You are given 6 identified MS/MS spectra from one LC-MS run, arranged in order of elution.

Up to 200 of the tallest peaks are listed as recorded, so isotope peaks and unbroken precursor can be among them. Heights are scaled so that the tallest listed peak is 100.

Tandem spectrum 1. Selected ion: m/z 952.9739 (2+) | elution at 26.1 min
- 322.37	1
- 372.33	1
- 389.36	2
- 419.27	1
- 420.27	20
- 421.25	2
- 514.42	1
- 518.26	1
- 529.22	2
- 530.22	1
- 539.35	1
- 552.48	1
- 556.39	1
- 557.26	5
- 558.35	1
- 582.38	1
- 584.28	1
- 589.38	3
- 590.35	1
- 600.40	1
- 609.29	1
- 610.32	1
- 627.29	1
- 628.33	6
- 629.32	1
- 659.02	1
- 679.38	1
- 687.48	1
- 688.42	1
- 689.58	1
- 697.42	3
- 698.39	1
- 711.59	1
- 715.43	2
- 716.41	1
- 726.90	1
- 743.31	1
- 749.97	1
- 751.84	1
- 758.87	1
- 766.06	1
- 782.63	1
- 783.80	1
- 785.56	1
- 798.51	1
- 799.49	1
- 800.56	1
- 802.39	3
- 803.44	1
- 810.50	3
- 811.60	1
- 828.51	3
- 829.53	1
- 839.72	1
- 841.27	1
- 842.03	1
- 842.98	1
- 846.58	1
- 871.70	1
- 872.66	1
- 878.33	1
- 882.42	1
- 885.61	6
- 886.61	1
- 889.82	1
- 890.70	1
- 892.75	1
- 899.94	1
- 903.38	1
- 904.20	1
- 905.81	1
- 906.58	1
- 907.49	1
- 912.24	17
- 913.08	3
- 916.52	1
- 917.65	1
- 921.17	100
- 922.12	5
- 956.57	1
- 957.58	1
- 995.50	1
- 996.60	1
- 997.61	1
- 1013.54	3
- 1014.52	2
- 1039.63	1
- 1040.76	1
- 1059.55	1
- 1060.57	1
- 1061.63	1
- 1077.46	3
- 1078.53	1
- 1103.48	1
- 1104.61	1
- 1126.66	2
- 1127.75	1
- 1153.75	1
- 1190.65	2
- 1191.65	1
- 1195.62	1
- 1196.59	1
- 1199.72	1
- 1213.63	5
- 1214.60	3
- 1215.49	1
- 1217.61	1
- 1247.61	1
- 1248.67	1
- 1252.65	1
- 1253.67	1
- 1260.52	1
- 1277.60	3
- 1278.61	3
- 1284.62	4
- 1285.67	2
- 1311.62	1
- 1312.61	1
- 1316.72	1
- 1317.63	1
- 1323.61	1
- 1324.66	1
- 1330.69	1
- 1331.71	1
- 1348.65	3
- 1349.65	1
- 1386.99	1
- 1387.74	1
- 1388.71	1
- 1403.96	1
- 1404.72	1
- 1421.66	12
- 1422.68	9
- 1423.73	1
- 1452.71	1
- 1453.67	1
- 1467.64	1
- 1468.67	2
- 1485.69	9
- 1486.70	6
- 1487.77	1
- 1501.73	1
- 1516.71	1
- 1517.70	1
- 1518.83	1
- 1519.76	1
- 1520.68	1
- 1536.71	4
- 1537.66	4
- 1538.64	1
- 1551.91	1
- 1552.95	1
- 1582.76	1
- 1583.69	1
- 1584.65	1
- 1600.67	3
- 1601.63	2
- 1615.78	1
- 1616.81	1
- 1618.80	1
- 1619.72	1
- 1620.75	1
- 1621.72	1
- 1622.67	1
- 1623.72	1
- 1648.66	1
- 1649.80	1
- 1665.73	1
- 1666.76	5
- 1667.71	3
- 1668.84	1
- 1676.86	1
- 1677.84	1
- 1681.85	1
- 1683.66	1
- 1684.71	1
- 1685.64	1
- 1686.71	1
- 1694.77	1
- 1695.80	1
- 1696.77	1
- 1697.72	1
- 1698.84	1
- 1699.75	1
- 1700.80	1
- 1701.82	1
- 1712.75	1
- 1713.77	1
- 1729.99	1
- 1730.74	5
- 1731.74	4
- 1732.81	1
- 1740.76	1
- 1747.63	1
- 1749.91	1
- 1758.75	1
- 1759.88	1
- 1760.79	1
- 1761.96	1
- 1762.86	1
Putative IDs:
  (+304.21)-DHASIQM(+15.99)NVAEVDR [0.99]
Precursor error: -1.7 ppm | Explained intensity: 24% | Bonds covered: 7 of 13
Matched peaks: 589.38 (y5) | 802.39 (y7) | 1077.46 (y9) | 1277.60 (y11) | 1348.65 (y12) | 1485.69 (y13) | 420.27 (b1) | 557.26 (b2) | 628.33 (b3) | 828.51 (b5) | 1730.74 (b13) | 697.42 (b4-18) | 810.50 (b5-18) | 421.25 (b1 13C) | 558.35 (b2 13C) | 590.35 (y5 13C) | 629.32 (b3 13C) | 698.39 (b4-18 13C) | 803.44 (y7 13C) | 811.60 (b5-18 13C) | 829.53 (b5 13C) | 1078.53 (y9 13C) | 1278.61 (y11 13C) | 1349.65 (y12 13C) | 1486.70 (y13 13C) | 1731.74 (b13 13C)

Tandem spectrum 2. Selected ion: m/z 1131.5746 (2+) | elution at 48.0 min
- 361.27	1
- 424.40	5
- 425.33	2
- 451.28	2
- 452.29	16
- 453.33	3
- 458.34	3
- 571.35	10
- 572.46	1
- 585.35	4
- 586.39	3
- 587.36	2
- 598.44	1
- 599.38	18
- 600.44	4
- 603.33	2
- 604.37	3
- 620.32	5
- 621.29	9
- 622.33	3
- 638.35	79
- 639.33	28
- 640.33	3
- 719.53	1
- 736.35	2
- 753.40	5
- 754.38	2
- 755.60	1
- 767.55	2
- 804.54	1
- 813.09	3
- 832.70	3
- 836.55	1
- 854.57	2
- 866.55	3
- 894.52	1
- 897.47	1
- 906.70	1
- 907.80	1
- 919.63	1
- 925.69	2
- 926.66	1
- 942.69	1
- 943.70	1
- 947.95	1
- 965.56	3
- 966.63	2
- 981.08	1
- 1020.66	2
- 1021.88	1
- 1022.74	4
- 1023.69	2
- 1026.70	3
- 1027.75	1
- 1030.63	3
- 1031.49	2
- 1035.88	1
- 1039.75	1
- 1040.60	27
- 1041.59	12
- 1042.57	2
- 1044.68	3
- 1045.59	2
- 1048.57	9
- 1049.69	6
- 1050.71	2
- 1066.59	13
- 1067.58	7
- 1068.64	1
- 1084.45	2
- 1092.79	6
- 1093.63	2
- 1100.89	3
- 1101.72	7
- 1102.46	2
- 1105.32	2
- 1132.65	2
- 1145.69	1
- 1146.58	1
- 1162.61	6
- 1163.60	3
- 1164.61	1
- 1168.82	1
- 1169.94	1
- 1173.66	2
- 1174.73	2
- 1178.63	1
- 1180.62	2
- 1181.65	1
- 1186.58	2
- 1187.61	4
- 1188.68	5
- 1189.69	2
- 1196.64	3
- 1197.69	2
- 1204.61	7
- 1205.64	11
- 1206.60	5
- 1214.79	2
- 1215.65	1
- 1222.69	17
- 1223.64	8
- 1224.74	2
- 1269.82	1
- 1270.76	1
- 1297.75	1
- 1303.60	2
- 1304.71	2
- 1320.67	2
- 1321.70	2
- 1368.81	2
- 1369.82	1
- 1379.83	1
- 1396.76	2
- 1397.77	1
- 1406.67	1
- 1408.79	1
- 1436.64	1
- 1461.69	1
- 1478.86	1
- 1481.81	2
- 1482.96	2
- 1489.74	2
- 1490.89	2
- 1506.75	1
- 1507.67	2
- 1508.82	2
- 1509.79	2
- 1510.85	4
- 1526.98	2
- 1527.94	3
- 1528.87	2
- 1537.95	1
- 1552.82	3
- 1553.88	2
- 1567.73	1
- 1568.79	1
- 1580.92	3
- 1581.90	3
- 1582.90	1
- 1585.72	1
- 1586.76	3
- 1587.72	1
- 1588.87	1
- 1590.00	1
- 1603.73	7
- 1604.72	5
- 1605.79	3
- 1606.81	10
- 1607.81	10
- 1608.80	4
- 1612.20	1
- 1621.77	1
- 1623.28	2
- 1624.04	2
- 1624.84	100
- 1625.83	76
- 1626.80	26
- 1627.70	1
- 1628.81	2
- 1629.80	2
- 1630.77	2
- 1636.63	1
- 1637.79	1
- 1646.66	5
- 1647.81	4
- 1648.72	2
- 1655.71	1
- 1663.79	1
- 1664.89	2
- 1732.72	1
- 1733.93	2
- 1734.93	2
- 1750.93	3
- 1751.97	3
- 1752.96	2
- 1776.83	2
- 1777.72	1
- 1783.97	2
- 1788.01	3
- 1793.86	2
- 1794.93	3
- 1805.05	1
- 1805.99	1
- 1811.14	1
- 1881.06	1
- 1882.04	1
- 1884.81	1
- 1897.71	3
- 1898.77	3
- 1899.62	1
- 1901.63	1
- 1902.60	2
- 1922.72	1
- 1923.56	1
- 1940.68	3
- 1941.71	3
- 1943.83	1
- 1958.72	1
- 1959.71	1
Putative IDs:
  (+304.21)-FFPASADRTVIDYNGER [0.99]
Precursor error: -1.6 ppm | Explained intensity: 62% | Bonds covered: 11 of 16 | Source protein: Protein disulfide-isomerase (P4hb, P04785)
Matched peaks: 638.35 (y5) | 753.40 (y6) | 866.55 (y7) | 965.56 (y8) | 1066.59 (y9) | 1222.69 (y10) | 452.29 (b1) | 599.38 (b2) | 767.55 (b4) | 925.69 (b6) | 1040.60 (b7) | 1196.64 (b8) | 1396.76 (b10) | 1509.79 (b11) | 1624.84 (b12) | 1788.01 (b13) | 458.34 (y4-17) | 620.32 (y5-18) | 621.29 (y5-17) | 736.35 (y6-17) | 1048.57 (y9-18) | 1204.61 (y10-18) | 1205.64 (y10-17) | 1793.86 (y16-17) | 1606.81 (b12-18) | 424.40 (a1) | 571.35 (a2) | 453.33 (b1 13C) | 600.44 (b2 13C) | 622.33 (y5-17 13C) | 639.33 (y5 13C) | 754.38 (y6 13C) | 926.66 (b6 13C) | 966.63 (y8 13C) | 1041.59 (b7 13C) | 1049.69 (y9-18 13C) | 1067.58 (y9 13C) | 1197.69 (b8 13C) | 1206.60 (y10-17 13C) | 1223.64 (y10 13C) | 1397.77 (b10 13C) | 1607.81 (b12-18 13C) | 1625.83 (b12 13C) | 1794.93 (y16-17 13C)

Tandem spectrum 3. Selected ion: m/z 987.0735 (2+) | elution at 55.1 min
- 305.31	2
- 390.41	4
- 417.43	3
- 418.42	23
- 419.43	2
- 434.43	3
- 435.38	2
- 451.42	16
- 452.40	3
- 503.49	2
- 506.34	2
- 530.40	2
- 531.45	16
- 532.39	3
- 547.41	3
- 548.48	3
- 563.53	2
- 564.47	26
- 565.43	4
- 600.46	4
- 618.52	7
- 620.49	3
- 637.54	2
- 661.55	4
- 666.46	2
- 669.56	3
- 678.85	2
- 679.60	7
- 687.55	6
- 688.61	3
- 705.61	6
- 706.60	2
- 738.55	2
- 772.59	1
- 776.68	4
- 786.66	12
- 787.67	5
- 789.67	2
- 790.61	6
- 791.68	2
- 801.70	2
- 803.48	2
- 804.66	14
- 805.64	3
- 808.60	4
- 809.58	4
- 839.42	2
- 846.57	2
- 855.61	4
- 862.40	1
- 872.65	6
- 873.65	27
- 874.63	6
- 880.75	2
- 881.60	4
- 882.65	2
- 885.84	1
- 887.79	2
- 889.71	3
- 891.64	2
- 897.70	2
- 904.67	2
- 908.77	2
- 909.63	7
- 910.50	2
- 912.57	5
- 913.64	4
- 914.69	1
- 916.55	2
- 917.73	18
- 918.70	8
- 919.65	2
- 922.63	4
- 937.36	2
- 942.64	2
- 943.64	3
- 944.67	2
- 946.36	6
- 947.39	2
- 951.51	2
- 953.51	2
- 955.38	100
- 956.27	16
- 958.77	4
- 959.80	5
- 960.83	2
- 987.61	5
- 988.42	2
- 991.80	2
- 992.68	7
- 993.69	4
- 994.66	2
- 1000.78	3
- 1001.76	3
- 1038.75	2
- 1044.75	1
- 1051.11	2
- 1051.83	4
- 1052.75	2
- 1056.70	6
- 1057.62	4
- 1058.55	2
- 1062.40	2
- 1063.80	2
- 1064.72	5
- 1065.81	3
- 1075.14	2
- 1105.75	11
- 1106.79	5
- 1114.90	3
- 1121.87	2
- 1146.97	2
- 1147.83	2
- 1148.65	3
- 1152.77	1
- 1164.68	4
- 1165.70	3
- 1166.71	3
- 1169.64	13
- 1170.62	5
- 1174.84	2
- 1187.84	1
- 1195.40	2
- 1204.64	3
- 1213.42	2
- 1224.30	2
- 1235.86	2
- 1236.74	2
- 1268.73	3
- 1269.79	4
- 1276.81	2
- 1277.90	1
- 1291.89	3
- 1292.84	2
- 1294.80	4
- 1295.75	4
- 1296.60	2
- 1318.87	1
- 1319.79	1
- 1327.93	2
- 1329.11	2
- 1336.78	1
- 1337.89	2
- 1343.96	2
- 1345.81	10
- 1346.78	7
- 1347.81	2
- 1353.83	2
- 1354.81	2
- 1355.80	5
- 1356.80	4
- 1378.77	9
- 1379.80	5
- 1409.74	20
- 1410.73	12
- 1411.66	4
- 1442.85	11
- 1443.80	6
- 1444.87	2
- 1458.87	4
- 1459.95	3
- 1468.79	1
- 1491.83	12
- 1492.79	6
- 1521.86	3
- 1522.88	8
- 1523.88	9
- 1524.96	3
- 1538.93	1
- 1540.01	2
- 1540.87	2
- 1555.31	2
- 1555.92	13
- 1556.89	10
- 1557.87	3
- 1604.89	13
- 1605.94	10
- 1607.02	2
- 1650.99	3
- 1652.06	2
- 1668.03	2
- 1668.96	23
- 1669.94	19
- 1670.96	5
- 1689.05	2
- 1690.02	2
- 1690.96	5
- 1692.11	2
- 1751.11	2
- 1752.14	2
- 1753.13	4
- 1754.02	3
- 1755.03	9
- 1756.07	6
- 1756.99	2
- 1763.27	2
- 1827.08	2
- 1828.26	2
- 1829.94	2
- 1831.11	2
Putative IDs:
  (+304.21)-IISSVIM(+15.99)TEDIK(+304.21) [0.99]
Precursor error: -2.6 ppm | Explained intensity: 38% | Bonds covered: 11 of 11
Matched peaks: 451.42 (y1) | 564.47 (y2) | 679.60 (y3) | 808.60 (y4) | 909.63 (y5) | 1056.70 (y6) | 1169.64 (y7) | 1268.73 (y8) | 1355.80 (y9) | 1442.85 (y10) | 1555.92 (y11) | 418.42 (b1) | 531.45 (b2) | 618.52 (b3) | 705.61 (b4) | 804.66 (b5) | 917.73 (b6) | 1064.72 (b7) | 1294.80 (b9) | 1409.74 (b10) | 1522.88 (b11) | 547.41 (y2-17) | 661.55 (y3-18) | 790.61 (y4-18) | 1337.89 (y9-18) | 600.46 (b3-18) | 687.55 (b4-18) | 786.66 (b5-18) | 1147.83 (b8-18) | 390.41 (a1) | 776.68 (a5) | 889.71 (a6) | 419.43 (b1 13C) | 452.40 (y1 13C) | 532.39 (b2 13C) | 565.43 (y2 13C) | 688.61 (b4-18 13C) | 706.60 (b4 13C) | 787.67 (b5-18 13C) | 791.68 (y4-18 13C) | 805.64 (b5 13C) | 910.50 (y5 13C) | 918.70 (b6 13C) | 1057.62 (y6 13C) | 1065.81 (b7 13C) | 1170.62 (y7 13C) | 1295.75 (b9 13C) | 1356.80 (y9 13C) | 1410.73 (b10 13C) | 1443.80 (y10 13C) | 1523.88 (b11 13C) | 1556.89 (y11 13C)

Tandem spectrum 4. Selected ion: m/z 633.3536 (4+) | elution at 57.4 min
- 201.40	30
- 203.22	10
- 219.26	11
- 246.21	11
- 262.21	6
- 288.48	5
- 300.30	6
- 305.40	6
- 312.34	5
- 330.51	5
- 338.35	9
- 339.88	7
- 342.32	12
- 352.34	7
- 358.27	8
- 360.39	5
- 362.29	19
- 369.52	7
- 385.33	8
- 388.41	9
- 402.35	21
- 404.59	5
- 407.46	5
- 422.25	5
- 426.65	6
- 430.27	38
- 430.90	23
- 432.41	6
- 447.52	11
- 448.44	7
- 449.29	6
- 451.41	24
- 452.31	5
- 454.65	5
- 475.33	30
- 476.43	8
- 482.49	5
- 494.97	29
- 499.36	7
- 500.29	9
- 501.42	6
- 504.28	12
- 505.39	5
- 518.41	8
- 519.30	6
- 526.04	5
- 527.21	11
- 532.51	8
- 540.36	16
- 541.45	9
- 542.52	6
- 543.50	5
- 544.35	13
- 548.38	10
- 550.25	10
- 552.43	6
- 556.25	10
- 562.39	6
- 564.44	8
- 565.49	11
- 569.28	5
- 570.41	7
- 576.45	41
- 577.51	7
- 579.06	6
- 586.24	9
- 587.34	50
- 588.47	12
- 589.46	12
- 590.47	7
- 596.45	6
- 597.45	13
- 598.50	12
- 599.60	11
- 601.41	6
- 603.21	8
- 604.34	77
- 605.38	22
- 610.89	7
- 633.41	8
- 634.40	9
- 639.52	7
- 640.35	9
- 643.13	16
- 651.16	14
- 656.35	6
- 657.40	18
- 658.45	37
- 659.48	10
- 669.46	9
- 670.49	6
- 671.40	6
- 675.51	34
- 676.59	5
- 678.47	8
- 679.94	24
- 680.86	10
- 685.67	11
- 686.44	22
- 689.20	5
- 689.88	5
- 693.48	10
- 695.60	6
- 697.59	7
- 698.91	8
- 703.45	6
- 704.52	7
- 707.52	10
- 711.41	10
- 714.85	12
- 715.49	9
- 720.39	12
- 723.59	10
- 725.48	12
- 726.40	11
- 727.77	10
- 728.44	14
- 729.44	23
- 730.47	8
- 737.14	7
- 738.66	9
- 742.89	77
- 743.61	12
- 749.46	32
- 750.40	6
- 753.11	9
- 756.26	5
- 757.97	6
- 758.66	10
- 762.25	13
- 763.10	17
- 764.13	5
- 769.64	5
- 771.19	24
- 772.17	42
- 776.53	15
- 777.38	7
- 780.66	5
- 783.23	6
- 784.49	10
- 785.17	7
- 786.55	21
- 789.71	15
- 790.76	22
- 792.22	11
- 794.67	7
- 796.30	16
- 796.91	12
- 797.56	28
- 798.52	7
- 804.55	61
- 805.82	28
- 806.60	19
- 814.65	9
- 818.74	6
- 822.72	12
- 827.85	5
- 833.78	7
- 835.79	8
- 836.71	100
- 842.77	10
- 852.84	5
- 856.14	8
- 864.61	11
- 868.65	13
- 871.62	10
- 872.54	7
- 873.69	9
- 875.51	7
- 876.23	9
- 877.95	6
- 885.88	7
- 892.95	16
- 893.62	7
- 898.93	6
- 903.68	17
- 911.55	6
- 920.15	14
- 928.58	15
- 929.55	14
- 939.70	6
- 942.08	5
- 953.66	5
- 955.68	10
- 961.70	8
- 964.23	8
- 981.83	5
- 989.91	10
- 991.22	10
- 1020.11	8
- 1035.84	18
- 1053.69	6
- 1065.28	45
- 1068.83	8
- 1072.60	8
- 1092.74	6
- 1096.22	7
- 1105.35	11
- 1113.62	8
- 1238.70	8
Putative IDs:
  (+304.21)-GLEAEVLRLQEELAASDRAR [0.99]
Precursor error: +1.4 ppm | Explained intensity: 27% | Bonds covered: 10 of 19 | Source protein: Myosin heavy chain 14 (Myh14, A0A8I6A9A3)
Matched peaks: 246.21 (y2) | 402.35 (y3) | 430.27 (y8(2+)) | 679.94 (y12(2+)) | 814.65 (y14(2+)) | 362.29 (b1) | 475.33 (b2) | 804.55 (b5) | 903.68 (b6) | 707.52 (b10(2+)) | 772.17 (b11(2+)) | 836.71 (b12(2+)) | 1065.28 (b17(2+)) | 576.45 (a3) | 587.34 (b8(2+) or y5-17) | 604.34 (y5 or b3) | 657.40 (b4-18 or y6-18) | 675.51 (y6 or b4) | 928.58 (y16(2+) or b14(2+)) | 964.23 (y17(2+) or b15(2+)) | 476.43 (b2 13C)

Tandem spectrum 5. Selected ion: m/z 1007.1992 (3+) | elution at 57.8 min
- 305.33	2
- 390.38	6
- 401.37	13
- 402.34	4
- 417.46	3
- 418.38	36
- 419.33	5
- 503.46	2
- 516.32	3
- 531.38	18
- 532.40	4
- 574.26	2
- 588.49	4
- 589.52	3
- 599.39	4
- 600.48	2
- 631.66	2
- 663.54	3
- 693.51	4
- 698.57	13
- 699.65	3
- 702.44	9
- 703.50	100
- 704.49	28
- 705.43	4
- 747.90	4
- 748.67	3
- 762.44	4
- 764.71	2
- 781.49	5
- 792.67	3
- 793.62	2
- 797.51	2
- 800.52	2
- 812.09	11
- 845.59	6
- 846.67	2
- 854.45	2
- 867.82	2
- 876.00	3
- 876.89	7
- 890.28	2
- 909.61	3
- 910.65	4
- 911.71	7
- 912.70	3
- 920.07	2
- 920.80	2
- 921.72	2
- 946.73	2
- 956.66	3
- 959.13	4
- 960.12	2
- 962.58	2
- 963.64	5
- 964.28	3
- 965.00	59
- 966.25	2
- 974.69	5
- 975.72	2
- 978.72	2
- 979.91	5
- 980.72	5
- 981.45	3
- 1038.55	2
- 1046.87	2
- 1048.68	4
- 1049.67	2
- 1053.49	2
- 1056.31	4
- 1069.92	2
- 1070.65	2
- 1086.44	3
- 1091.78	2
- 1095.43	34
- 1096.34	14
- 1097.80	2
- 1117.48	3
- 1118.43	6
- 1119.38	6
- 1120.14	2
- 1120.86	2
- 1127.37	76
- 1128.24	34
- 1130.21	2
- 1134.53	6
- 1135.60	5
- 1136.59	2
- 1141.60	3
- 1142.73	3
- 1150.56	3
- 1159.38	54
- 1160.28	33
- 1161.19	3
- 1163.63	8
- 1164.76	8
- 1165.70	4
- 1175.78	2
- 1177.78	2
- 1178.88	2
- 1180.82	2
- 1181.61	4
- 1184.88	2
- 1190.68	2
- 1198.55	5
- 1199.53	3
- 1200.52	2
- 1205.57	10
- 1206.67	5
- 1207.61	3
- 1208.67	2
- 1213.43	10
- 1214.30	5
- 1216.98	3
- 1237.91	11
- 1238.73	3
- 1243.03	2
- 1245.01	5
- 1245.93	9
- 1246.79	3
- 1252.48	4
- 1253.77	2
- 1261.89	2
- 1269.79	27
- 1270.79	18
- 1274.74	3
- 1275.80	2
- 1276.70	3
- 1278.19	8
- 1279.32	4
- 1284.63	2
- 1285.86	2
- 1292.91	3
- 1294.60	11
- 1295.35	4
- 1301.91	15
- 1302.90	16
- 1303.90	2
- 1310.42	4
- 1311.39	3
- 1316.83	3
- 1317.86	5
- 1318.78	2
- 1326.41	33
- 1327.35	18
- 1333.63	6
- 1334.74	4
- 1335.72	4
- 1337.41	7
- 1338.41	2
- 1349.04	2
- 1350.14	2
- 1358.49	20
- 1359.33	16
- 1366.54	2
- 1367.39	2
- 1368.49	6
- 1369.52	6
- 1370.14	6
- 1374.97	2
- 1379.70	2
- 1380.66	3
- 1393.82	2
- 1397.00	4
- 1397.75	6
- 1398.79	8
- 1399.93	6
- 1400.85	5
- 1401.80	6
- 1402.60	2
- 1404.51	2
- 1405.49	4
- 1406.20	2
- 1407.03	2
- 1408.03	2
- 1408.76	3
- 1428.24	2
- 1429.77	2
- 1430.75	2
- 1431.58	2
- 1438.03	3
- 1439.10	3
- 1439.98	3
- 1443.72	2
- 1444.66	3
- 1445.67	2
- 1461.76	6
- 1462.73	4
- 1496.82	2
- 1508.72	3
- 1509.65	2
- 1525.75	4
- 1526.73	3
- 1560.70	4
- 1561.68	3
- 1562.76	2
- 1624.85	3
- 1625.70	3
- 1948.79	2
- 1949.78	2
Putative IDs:
  (+304.21)-IIGDPYK(+304.21)VQQAC(+57.02)EM(+15.99)VM(+15.99)DILR [0.99]
Precursor error: -1.5 ppm | Explained intensity: 31% | Bonds covered: 15 of 19 | Source protein: Far upstream element-binding protein 2 (Khsrp, Q99PF5)
Matched peaks: 401.37 (y3) | 516.32 (y4) | 762.44 (y6) | 909.61 (y7) | 1038.55 (y8) | 1198.55 (y9) | 1269.79 (y10) | 1397.75 (y11) | 1525.75 (y12) | 1624.85 (y13) | 1159.38 (y16(2+)) | 1301.91 (y19(2+)) | 418.38 (b1) | 531.38 (b2) | 588.49 (b3) | 703.50 (b4) | 963.64 (b6) | 698.57 (b7(2+)) | 812.09 (b9(2+)) | 1181.61 (y9-17) | 390.38 (a1) | 503.46 (a2) | 402.34 (y3 13C) | 419.33 (b1 13C) | 532.40 (b2 13C) | 704.49 (b4 13C) | 1199.53 (y9 13C) | 1270.79 (y10 13C) | 1526.73 (y12 13C) | 1625.70 (y13 13C)

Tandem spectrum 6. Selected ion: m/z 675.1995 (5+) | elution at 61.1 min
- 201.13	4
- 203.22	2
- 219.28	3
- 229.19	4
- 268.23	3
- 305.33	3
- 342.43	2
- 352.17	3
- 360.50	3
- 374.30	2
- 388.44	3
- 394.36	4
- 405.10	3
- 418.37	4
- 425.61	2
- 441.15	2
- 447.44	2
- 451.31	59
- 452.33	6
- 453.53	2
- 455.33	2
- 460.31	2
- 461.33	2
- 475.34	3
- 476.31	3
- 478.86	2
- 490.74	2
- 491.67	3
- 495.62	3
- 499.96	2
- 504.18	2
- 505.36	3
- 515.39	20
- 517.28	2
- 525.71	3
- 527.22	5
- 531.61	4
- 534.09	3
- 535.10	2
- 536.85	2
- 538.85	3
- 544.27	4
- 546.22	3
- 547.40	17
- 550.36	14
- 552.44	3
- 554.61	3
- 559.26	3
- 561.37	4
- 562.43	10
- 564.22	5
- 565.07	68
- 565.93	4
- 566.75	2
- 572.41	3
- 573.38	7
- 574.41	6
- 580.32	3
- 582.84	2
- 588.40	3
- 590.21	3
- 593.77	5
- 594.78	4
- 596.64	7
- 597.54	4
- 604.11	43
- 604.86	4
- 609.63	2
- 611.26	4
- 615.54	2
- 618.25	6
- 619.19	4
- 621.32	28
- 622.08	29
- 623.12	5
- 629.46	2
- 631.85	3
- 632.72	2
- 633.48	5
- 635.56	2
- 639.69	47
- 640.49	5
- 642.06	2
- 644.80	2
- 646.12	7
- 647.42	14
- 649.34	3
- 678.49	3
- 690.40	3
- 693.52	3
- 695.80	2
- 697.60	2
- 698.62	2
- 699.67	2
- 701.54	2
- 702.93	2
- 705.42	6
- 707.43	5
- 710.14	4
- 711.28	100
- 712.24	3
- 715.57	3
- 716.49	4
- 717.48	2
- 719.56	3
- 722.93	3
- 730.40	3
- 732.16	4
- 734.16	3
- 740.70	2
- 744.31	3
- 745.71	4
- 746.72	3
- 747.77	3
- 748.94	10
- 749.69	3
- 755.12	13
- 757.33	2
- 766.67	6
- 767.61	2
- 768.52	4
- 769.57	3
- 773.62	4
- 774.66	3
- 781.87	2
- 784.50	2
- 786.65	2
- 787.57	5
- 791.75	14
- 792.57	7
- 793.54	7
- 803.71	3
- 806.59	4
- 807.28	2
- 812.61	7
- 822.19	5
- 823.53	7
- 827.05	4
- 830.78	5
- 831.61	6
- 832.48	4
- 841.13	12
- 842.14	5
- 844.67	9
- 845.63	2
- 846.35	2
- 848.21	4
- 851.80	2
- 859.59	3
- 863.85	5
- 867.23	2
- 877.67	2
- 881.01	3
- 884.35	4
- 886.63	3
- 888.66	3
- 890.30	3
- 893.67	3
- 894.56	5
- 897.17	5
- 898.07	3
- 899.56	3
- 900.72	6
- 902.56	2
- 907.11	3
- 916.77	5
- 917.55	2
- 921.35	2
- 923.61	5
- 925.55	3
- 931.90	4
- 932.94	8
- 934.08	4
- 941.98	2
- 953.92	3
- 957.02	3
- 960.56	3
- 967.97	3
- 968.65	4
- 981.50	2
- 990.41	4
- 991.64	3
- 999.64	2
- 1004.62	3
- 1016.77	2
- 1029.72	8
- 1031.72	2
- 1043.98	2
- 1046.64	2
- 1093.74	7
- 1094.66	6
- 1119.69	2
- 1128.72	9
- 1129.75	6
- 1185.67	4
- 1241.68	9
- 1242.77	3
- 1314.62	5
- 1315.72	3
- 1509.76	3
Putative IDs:
  (+304.21)-AVLQALEVLPVAPPPEPRPLTAEEVK(+304.21) [0.90]
Precursor error: -2.3 ppm | Explained intensity: 35% | Bonds covered: 11 of 25 | Source protein: ATPase family AAA domain-containing protein 2 (Atad2, A0A8I5ZNS1)
Matched peaks: 451.31 (y1) | 550.36 (y2) | 1093.74 (y7) | 547.40 (y7(2+)) | 711.28 (y17(3+)) | 748.94 (y18(3+)) | 475.34 (b2) | 588.40 (b3) | 716.49 (b4) | 787.57 (b5) | 1029.72 (b7) | 515.39 (b7(2+)) | 1128.72 (b8) | 565.07 (b8(2+)) | 1241.68 (b9) | 621.32 (b9(2+)) | 755.12 (b12(2+)) | 452.33 (y1 13C) | 717.48 (b4 13C) | 1094.66 (y7 13C) | 1129.75 (b8 13C) | 1242.77 (b9 13C)

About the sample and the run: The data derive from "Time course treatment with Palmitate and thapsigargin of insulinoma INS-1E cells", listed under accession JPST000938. Sampled organism(s): Rattus rattus. Proteolysis was carried out with trypsin. Instrument: LTQ Orbitrap Velos; fragmentation: CID. Fragment masses are of low resolution, good to about 0.5 m/z.